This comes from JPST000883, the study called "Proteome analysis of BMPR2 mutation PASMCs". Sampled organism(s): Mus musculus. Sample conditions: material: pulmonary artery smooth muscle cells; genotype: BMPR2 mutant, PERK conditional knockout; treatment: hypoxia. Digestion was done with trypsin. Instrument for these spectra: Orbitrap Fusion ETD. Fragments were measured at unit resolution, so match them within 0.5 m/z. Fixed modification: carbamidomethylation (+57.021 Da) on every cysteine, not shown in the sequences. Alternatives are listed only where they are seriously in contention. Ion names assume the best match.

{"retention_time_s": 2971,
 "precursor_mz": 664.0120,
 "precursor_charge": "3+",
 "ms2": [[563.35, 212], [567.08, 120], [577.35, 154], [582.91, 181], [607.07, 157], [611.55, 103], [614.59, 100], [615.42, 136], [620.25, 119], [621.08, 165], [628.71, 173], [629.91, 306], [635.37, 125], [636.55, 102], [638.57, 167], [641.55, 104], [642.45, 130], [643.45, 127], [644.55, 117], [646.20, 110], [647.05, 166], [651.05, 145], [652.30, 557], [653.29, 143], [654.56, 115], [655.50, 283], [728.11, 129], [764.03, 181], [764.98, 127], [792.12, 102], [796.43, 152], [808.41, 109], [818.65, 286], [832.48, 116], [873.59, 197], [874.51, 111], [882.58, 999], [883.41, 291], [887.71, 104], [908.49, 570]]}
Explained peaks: 651.05 (y11++), 796.43 (y13++), 882.58 (y15++), 629.91 (b12-H2O++)
Best candidate: LLTAYKPAPGTYCYIMK
Confidence in the match: 90%
Mods: only the fixed ones
Chemical formula: C93H144N20O24S2
Theoretical neutral mass: 1989.0104 Da
Intensity explained: 21%
Bond coverage: 3 of 16
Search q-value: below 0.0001
Protein's organism: Mus musculus
Observed mass: 1989.014 Da
Order not shown by the fragments: T3-A4, Y5-K6, P7-K17